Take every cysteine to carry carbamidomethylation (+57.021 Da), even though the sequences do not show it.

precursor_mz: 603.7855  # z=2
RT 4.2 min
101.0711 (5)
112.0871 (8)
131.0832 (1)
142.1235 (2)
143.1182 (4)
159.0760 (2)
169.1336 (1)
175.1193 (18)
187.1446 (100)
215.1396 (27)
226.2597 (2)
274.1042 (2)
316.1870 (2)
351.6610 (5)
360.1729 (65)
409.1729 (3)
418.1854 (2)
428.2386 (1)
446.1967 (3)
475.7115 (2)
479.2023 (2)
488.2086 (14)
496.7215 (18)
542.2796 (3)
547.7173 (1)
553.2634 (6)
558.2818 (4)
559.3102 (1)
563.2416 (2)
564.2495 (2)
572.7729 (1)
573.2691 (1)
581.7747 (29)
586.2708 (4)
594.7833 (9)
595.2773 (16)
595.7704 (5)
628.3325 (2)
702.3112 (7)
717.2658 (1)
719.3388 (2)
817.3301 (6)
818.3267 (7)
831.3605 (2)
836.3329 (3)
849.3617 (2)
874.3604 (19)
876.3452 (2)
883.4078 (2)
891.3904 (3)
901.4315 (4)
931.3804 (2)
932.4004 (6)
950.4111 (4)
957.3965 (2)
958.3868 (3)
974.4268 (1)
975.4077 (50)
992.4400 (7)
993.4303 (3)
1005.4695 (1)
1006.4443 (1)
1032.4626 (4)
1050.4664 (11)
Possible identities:
1. TITGDCNNRR | very strong
PTMs: only the fixed ones
Formula: C45H79N19O18S
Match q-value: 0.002
Measured neutral mass: 1205.556 Da
Peak labels:
  112.0871 imm. R-NH3
  131.0832 TG-CO internal
  159.0760 TG internal
  175.1193 y_1
  187.1446 a_2
  215.1396 b_2
  274.1042 TGD internal
  316.1870 b_3
  351.6610 y_5-NH3^2+
  360.1729 y_5^2+
  409.1729 y_6-NH3^2+
  428.2386 y_3-NH3
  446.1967 y_7^2+
  488.2086 y_8-NH3^2+
  496.7215 y_8^2+
  542.2796 y_4-NH3
  553.2634 y_9^2+
  559.3102 y_4
  594.7833 prec-H2O^2+
  595.2773 prec-NH3^2+
  702.3112 y_5-NH3
  719.3388 y_5
  817.3301 y_6-NH3
  874.3604 y_7-NH3
  876.3452 b_8
  891.3904 y_7
  974.4268 y_8-H2O
  975.4077 y_8-NH3
  992.4400 y_8
  1032.4626 b_9

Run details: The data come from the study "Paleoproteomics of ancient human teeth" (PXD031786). Sample source (organism): Homo sapiens. Conditions of this sample: material: ancient tooth. Digestion: trypsin. Spectra were acquired on Orbitrap Exploris 480.